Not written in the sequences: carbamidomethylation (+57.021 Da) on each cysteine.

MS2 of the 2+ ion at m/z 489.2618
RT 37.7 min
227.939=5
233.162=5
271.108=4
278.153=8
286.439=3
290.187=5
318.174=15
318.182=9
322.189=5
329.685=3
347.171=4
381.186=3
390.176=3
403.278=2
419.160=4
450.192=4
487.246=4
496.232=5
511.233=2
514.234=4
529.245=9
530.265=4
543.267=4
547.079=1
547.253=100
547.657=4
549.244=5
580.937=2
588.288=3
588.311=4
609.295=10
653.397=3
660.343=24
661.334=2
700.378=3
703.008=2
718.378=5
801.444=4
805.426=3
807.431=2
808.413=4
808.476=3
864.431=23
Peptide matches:
1. LGFLPGDMK | 99%
Mods: none | Molecular formula: C45H72N10O12S | Calculated mass: 976.5052 Da | Precursor error: +3.9 ppm | Share of listed intensity explained: 56% | Backbone bonds with an ion: 4 of 8 | Protein: PhoH-like protein (BruAb1_2128, Q57AB0) | Residues: 177-185 | Species: Brucella abortus
Assigned peaks:
278.153 y2
290.187 a3
318.182 b3
529.245 y5-H2O
547.253 y5
660.343 y6
700.378 b7
864.431 y8

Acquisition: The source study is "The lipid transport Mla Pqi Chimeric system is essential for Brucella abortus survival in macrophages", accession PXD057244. Organism: Brucella abortus. Sample details: material: cell lysate; extract: Strep-tag affinity pull-down of MpcA (MagStrep XT beads). The peptides come from proteins digested with trypsin. Instrument: timsTOF Pro.